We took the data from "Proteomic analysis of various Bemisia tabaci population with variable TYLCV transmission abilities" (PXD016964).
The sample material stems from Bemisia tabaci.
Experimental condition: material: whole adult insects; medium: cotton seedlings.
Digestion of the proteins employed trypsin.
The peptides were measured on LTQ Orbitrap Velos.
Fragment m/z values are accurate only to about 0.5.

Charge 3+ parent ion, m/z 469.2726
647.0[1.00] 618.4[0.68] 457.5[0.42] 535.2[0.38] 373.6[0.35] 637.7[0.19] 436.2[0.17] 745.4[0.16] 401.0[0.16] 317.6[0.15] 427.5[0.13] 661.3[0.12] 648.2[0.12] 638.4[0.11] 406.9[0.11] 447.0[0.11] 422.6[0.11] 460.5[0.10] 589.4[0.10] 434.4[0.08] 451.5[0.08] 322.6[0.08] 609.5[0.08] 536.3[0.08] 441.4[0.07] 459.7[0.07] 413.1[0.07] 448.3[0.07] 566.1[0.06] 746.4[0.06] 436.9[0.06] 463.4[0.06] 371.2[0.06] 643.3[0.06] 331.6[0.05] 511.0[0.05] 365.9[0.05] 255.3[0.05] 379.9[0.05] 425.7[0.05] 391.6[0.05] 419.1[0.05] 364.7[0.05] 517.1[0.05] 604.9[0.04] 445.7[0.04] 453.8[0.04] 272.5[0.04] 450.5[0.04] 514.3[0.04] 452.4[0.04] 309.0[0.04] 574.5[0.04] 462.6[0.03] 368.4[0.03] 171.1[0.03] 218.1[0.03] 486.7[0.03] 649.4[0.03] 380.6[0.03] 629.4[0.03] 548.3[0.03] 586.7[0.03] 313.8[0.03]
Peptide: IGSQKFPLTSSLK, 0.99
Molecular formula: C64H108N16O19; Theoretical neutral mass: 1404.7977 Da; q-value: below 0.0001; From protein: Calcium-transporting ATPase (BEMITA_LOCUS8786, A0A9P0AED8); Protein positions: 533-545; Protein's organism: Bemisia tabaci; Neutral mass: 1404.796 Da
Fragment assignments:
647.0[1.00][y(12)++] 618.4[0.68][y(11)++] 457.5[0.42][unassigned] 535.2[0.38][y(5)] 373.6[0.35][y(7)++] 637.7[0.19][unassigned] 436.2[0.17][b(8)++] 745.4[0.16][y(7)] 401.0[0.16][unassigned] 317.6[0.15][unassigned] 427.5[0.13][unassigned] 661.3[0.12][b(6)] 648.2[0.12][unassigned] 638.4[0.11][unassigned] 406.9[0.11][unassigned] 447.0[0.11][y(8)++] 422.6[0.11][unassigned] 460.5[0.10][unassigned] 589.4[0.10][unassigned] 434.4[0.08][unassigned] 451.5[0.08][unassigned] 322.6[0.08][b(6)-NH3++ or b(6)-H2O++] 609.5[0.08][y(11)-H2O++] 536.3[0.08][y(5) iso1] 441.4[0.07][unassigned] 459.7[0.07][unassigned] 413.1[0.07][unassigned] 448.3[0.07][unassigned] 566.1[0.06][unassigned] 746.4[0.06][y(7) iso1] 436.9[0.06][unassigned] 463.4[0.06][unassigned] 371.2[0.06][unassigned] 643.3[0.06][b(6)-H2O] 331.6[0.05][unassigned] 511.0[0.05][unassigned] 365.9[0.05][unassigned] 255.3[0.05][unassigned] 379.9[0.05][unassigned] 425.7[0.05][unassigned] 391.6[0.05][unassigned] 419.1[0.05][unassigned] 364.7[0.05][unassigned] 517.1[0.05][unassigned] 604.9[0.04][unassigned] 445.7[0.04][unassigned] 453.8[0.04][unassigned] 272.5[0.04][unassigned] 450.5[0.04][unassigned] 514.3[0.04][b(5)] 452.4[0.04][unassigned] 309.0[0.04][unassigned] 574.5[0.04][unassigned] 462.6[0.03][unassigned] 368.4[0.03][unassigned] 171.1[0.03][b(2)] 218.1[0.03][unassigned] 486.7[0.03][unassigned] 649.4[0.03][unassigned] 380.6[0.03][unassigned] 629.4[0.03][unassigned] 548.3[0.03][unassigned] 586.7[0.03][unassigned] 313.8[0.03][unassigned]